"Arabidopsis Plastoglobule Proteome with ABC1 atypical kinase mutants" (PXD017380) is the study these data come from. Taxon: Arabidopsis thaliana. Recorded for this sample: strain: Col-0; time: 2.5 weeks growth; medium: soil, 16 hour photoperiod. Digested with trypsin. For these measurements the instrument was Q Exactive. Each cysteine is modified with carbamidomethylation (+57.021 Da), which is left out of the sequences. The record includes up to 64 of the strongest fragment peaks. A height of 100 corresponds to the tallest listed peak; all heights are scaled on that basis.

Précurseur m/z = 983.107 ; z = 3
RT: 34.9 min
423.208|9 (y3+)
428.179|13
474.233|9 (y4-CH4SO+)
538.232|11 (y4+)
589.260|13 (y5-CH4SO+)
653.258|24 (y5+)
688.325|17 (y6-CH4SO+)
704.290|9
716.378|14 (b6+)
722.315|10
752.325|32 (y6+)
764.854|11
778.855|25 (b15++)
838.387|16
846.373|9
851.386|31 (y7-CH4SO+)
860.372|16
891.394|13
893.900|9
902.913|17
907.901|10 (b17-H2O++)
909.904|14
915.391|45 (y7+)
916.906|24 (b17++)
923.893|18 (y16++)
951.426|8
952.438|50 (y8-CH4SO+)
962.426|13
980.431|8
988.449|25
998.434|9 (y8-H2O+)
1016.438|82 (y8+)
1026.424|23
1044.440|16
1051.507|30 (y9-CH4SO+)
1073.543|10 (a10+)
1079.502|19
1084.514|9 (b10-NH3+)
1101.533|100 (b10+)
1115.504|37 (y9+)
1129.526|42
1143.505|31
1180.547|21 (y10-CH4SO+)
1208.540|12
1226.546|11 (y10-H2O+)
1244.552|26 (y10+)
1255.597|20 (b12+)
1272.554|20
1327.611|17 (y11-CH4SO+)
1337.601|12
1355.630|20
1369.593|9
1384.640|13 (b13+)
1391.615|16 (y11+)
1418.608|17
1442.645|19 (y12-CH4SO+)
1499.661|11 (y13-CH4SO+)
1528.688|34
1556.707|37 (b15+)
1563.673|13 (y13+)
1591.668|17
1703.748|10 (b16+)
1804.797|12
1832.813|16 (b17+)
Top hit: LPDSFRPSSNPGT(fo)GDFEVTYVDDTM(ox)R (prob. 0.30)